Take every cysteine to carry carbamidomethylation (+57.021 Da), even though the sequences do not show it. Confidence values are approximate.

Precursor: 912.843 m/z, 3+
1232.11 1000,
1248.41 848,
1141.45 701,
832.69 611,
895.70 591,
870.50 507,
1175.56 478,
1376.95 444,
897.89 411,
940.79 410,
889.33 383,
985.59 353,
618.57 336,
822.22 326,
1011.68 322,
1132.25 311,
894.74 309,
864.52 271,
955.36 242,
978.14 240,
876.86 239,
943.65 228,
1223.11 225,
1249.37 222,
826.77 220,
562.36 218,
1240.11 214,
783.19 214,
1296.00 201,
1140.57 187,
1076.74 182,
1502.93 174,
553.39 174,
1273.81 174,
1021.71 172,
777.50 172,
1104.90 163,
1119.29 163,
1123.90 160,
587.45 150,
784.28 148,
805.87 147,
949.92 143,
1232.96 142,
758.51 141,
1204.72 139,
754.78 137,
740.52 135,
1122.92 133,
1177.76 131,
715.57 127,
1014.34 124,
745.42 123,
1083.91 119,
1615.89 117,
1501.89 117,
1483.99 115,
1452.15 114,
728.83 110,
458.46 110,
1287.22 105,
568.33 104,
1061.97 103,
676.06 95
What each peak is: 985.59 y(8), 618.57 y(10)²⁺ +LH, 676.06 y(11)²⁺ +D, 783.19 y(13)²⁺ +LT, 897.89 y(15)²⁺ +QT, 955.36 y(16)²⁺ +D, 1011.68 y(17)²⁺ +L, 1140.57 y(19)²⁺ +EE, 1204.72 y(20)²⁺ +K, 1248.41 y(21)²⁺ +S, 832.69 y(21)³⁺, 870.50 y(22)³⁺ +I, 715.57 b(6), 943.65 b(8) +LD, 1501.89 b(13), 876.86 b(15)²⁺ +LH, 940.79 b(16)²⁺ +K, 1061.97 b(18)²⁺ +EN, 1175.56 b(20)²⁺ +LL, 1232.11 b(21)²⁺ +L, 568.33 b(5)-H2O, 1296.00 b(22)²⁺ or y(22)-H2O²⁺
Peptide: KISKEELDQTLTDLHKENLLLQK (99%)
Mods: none | Formula: C120H206N32O40 | Monoisotopic mass: 2735.5069 Da | Backbone bonds with an ion: 15 of 22 | From protein: 5-methyltetrahydropteroyltriglutamate--homocysteine methyltransferase (metE, A6QE38) | Residues: 31-53

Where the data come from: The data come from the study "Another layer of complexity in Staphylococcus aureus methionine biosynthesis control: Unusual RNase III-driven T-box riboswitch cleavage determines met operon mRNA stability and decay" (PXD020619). The specimen is from Staphylococcus aureus subsp. aureus str. Newman. Proteolytic enzyme: trypsin. Fragment masses are of low resolution, good to about 0.5 m/z.